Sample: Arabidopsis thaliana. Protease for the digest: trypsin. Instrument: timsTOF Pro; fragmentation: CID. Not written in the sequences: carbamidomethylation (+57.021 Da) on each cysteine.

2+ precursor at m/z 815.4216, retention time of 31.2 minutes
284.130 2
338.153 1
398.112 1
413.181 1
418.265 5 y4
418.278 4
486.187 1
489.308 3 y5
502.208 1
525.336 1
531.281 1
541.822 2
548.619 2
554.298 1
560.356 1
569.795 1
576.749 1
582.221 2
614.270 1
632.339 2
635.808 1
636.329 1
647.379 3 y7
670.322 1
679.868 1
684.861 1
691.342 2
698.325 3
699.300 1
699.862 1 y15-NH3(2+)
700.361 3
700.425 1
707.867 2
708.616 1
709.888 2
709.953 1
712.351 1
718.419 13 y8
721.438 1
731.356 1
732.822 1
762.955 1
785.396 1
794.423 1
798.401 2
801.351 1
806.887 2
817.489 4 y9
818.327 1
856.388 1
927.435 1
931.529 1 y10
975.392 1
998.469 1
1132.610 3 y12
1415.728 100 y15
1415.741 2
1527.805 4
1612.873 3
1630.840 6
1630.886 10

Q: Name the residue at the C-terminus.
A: K (lysine).

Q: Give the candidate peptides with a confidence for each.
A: TLPADSNNVASAAGITK
Estimated probability: 0.99
Could also be: none found

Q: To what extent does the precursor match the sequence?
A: Referenced to the computed m/z of 815.4258, the error is -5.1 ppm.

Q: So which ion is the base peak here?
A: m/z 1415.728 is assigned as y15, that is, the last 15 residues (PADSNNVASAAGITK), charge 1+.

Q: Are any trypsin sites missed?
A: Missed cleavages: none.